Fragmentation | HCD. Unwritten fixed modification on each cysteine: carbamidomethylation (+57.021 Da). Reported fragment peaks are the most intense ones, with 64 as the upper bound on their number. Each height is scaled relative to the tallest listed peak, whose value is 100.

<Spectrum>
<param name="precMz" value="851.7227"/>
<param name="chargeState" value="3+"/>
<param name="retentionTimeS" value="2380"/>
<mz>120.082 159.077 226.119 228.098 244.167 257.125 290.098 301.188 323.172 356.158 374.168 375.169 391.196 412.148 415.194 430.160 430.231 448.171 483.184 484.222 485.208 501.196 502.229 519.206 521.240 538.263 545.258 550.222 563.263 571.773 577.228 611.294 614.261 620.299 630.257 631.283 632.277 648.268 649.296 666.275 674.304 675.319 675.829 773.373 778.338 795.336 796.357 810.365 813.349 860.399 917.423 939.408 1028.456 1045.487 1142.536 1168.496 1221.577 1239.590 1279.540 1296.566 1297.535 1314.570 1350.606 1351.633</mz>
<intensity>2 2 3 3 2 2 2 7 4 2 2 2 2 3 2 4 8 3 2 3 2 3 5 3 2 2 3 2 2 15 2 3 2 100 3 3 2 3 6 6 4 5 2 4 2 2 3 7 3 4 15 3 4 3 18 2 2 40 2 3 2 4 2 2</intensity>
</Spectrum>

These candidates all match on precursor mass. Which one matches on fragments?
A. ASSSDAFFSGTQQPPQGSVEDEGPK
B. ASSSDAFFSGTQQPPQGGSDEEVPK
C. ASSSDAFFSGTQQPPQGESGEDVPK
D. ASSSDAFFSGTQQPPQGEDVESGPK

A = ASSSDAFFSGTQQPPQGSVEDEGPK. How many b and y ions does each candidate match? 19 for A, 14 for B, 14 for C and 15 for D.

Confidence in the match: 0.99
Identified fragments: 120.08 imm F, 159.08 b2, 226.12 internal QP, 228.10 b3-H2O, 244.17 y2, 257.13 internal QQ, 290.10 internal SSD, 301.19 y3, 323.17 internal QPP, 374.17 internal SGTQ, 415.19 internal GTQQ, 430.16 b5-H2O, 430.23 y4, 448.17 b5, 501.20 b6-H2O, 519.21 b6, 545.26 y5, 563.26 y11-NH3++, 571.77 y11++, 611.29 y12-H2O++, 620.30 y12++, 648.27 b7-H2O, 666.28 b7, 674.30 y6, 675.32 y13-H2O++, 773.37 y7, 795.34 b8-H2O, 813.35 b8, 860.40 y8, 917.42 y9, 1028.46 y10-NH3, 1045.49 y10, 1142.54 y11, 1168.50 b12-H2O, 1221.58 y12-H2O, 1239.59 y12, 1296.57 b13-H2O, 1297.54 b13-NH3, 1314.57 b13